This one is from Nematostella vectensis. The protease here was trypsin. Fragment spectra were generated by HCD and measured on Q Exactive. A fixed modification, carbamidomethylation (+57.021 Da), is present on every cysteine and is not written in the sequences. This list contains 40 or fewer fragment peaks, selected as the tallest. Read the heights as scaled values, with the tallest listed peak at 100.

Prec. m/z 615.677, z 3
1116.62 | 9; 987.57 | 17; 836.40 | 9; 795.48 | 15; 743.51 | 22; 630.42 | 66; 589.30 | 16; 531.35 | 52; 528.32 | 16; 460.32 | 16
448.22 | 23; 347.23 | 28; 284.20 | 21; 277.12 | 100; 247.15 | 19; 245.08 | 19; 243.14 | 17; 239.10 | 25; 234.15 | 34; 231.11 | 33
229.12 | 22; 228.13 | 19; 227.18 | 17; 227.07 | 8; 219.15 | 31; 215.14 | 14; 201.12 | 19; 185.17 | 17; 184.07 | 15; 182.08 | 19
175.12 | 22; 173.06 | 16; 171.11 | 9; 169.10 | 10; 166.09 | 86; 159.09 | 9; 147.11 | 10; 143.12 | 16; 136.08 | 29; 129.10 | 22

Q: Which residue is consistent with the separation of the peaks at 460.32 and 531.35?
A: A difference of 71.03 is observed; it matches alanine (A), residue mass 71.04.

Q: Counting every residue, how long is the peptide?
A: 17 residues.

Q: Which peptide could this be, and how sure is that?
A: FVSNPAIEDEIVALLSK
Reliability: 99%
Other contenders: nothing close

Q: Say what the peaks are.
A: 129.10: y_1-H2O; 147.11: y_1; 219.15: a_2; 234.15: y_2; 247.15: b_2; 284.20: int(IVA); 347.23: y_3; 448.22: b_4; 460.32: y_4; 531.35: y_5; 630.42: y_6; 743.51: y_7; 987.57: y_9; 1116.62: y_10

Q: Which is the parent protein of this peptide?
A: Prosaposin (NEMVEDRAFT_v1g248018, A7SXX5), residues 143 to 159.

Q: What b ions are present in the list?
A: b2 and b4.

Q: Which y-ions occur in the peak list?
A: y1, y2, y3, y4, y5, y6, y7, y9 and y10.

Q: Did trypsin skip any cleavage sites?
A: None present.